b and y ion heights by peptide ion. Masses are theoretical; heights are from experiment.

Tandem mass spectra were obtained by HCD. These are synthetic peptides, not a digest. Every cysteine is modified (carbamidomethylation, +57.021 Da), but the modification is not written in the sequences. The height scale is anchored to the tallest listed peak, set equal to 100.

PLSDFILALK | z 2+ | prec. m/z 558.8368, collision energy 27
147.113(7) (y1); 211.144(37) (b2); 260.197(5) (y2); 298.176(6) (b3); 331.234(7) (y3)
413.203(6) (b4); 444.318(5) (y4); 510.310(1) (y9++); 557.402(4) (y5); 560.271(3) (b5)
673.356(4) (b6); 704.471(9) (y6); 786.440(3) (b7); 819.497(9) (y7); 857.477(6) (b8)
906.529(100) (y8); 970.561(1) (b9); 1019.614(26) (y9)

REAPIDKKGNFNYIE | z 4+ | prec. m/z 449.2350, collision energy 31
148.060(100) (y1); 227.624(7) (b4++); 261.145(4) (y2); 286.151(4) (b2); 357.188(73) (b3)
405.727(3) (b7++); 454.241(14) (b4); 457.577(11) (b12+++); 469.775(6) (b8++); 511.932(12) (b13+++)
555.307(4) (b10++); 567.325(16) (b5); 628.841(10) (b11++); 682.352(22) (b6); 685.862(40) (b12++)
767.394(28) (b13++); 810.447(5) (b7)

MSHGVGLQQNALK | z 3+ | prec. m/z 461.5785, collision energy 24
147.113(24) (y1); 219.080(1) (b2); 256.618(1) (b5++); 260.197(13) (y2); 285.129(2) (b6++)
287.171(4) (y5++); 331.234(12) (y3); 341.671(8) (b7++); 351.201(16) (y6++); 356.139(4) (b3)
405.700(20) (b8++); 407.743(5) (y7++); 413.160(8) (b4); 436.253(1) (y8++); 445.277(36) (y4)
469.729(4) (b9++); 512.229(18) (b5); 526.751(5) (b10++); 562.269(13) (b11++); 569.250(75) (b6)
573.336(100) (y5); 582.828(2) (y11++); 618.811(1) (b12++); 626.344(10) (y12++); 682.334(60) (b7)
701.394(59) (y6); 810.393(12) (b8); 814.478(1) (y7); 871.500(3) (y8); 938.451(1) (b9)
1027.589(1) (y10); 1123.531(1) (b11)

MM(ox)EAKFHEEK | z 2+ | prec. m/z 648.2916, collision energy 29
147.113(17) (y1); 276.155(58) (y2); 279.083(18) (b2); 542.257(24) (y4); 582.771(68) (y9++)
689.325(26) (y5); 888.457(26) (y7); 1017.500(100) (y8)

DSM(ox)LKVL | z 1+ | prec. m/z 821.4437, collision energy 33
203.066(3) (b2); 231.170(2) (y2); 350.102(100) (b3); 359.265(21) (y3); 463.186(23) (b4)
472.349(4) (y4); 591.281(5) (b5); 619.385(2) (y5); 690.349(25) (b6); 706.417(2) (y6)

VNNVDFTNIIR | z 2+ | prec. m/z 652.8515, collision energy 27
175.119(8) (y1); 214.119(40) (b2); 288.203(8) (y2); 328.162(43) (b3); 401.287(3) (y3)
427.230(11) (b4); 489.274(1) (y8++); 515.330(8) (y4); 542.257(3) (b5); 546.296(1) (y9++)
603.317(3) (y10++); 616.378(22) (y5); 689.325(1) (b6); 763.446(27) (y6); 790.373(1) (b7)
878.473(100) (y7); 904.416(1) (b8); 977.541(22) (y8); 1017.500(1) (b9); 1091.584(28) (y9)
1130.584(1) (b10); 1205.627(3) (y10)

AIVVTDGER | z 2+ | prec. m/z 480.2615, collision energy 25
175.119(2) (y1); 185.128(73) (b2); 284.197(38) (b3); 289.132(1) (y5++); 304.162(1) (y2)
338.667(1) (y6++); 361.183(14) (y3); 383.265(5) (b4); 388.201(11) (y7++); 444.743(1) (y8++)
476.210(11) (y4); 484.313(1) (b5); 577.258(76) (y5); 599.340(1) (b6); 676.326(79) (y6)
775.394(100) (y7); 888.479(1) (y8)

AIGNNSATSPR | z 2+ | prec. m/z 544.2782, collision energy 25
175.119(1) (y1); 185.128(36) (b2); 242.150(7) (b3); 272.172(19) (y2); 356.193(6) (b4)
359.204(19) (y3); 366.685(3) (y7++); 423.707(4) (y8++); 452.218(16) (y9++); 460.251(26) (y4)
470.236(7) (b5); 508.760(14) (y10++); 531.289(26) (y5); 557.268(2) (b6); 618.321(30) (y6)
628.305(3) (b7); 729.353(2) (b8); 732.363(21) (y7); 816.385(3) (b9); 846.406(9) (y8)
903.428(100) (y9)

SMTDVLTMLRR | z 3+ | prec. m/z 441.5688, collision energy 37
175.119(68) (y1); 219.080(13) (b2); 338.700(11) (y5++); 395.242(23) (y6++); 444.776(100) (y7++)
502.289(38) (y8++); 552.813(60) (y9++); 575.345(3) (y4); 676.392(21) (y5); 789.476(6) (y6)

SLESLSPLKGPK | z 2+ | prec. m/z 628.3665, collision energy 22
147.113(12) (y1); 201.123(51) (b2); 244.166(5) (y2); 301.187(29) (y3); 330.166(33) (b3)
417.198(18) (b4); 429.282(6) (y4); 463.787(23) (y9++); 528.308(87) (y10++); 530.282(11) (b5)
584.850(9) (y11++); 617.314(16) (b6); 639.419(64) (y6); 726.451(100) (y7); 839.535(24) (y8)
926.567(46) (y9); 955.546(6) (b9); 1012.567(8) (b10); 1055.609(41) (y10)

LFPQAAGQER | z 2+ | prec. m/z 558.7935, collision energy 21
175.119(1) (y1); 261.160(6) (b2); 304.162(1) (y2); 358.213(1) (b3); 380.191(1) (y7++)
428.717(100) (y8++); 432.220(1) (y3); 486.271(1) (b4); 489.242(1) (y4); 502.251(2) (y9++)
557.308(1) (b5); 560.279(2) (y5); 628.345(1) (b6); 631.316(3) (y6); 759.374(1) (y7)
813.425(1) (b8); 856.427(14) (y8)

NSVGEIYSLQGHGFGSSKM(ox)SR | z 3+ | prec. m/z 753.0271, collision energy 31
175.119(8) (y1); 202.082(28) (b2); 301.151(23) (b3); 358.172(5) (b4); 555.261(7) (y10++)
647.802(7) (y12++); 704.344(12) (y13++); 747.860(30) (y14++); 829.391(62) (y15++); 885.933(36) (y16++)
950.455(14) (y17++); 972.457(15) (y9); 978.965(100) (y18++); 1028.500(24) (y19++); 1166.537(11) (y11)
1294.596(7) (y12)